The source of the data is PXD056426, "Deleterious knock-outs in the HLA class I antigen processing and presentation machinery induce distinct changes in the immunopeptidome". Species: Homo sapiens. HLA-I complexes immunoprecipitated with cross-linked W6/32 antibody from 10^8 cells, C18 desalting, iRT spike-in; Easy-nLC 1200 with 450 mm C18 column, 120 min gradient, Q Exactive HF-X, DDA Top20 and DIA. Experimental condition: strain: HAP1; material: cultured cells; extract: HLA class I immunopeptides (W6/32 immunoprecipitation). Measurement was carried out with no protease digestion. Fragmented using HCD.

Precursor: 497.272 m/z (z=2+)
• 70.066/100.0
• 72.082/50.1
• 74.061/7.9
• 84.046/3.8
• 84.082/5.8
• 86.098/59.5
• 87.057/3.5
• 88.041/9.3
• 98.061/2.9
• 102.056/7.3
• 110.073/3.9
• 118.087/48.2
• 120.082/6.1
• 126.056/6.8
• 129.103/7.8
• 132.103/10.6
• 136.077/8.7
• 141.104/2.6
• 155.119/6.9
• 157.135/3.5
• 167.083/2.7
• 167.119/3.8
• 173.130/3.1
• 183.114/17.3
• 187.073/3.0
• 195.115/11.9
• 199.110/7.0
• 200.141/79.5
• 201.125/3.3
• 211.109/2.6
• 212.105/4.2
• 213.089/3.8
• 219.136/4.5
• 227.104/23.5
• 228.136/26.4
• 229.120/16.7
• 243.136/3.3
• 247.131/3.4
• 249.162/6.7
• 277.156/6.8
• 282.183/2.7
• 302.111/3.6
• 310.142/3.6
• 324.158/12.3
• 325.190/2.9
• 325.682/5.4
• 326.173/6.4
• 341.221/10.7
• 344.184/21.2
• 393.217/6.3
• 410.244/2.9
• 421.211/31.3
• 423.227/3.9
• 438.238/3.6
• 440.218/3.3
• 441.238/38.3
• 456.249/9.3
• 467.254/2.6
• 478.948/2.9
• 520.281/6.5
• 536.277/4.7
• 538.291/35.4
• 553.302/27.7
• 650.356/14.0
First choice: NLLDPPPEV - 0.99
PTMs: none; Formula: C45H72N10O15; Cleavages seen: 7 of 8; Protein: Phosphatidylinositol 4-kinase alpha (PI4KA, P42356); Residues: 870-878; Organism: Homo sapiens; Neutral mass: 992.529 Da; Order taken from the database: N1-L2
Annotation: y_1+ (118.087) | y_2+ (247.131) | y_3+ (344.184) | y_4+ (441.238) | y_5+ (538.291) | b_2+ (228.136) | b_3+ (341.221) | b_4+ (456.249) | b_5+ (553.302) | b_6+ (650.356) | y_2-H2O+ (229.120) | y_3-H2O+ (326.173) | y_4-H2O+ (423.227) | y_5-H2O+ (520.281) | b_2-NH3+ (211.109) | b_4-H2O+ (438.238) | b_5-NH3+ (536.277) | a_1+ (87.057) | a_2+ (200.141) | int(PP-CO) (167.119) | int(PP) (195.115) | int(PE-CO) (199.110) | int(DP) (213.089) | int(PE) (227.104) | int(DPP) (310.142) | int(PPE) (324.158) | int(PPPE) (421.211) | P immonium (70.066) | V immonium (72.082) | E-H2O immonium (84.046) | L/I immonium (86.098) | D immonium (88.041) | E immonium (102.056)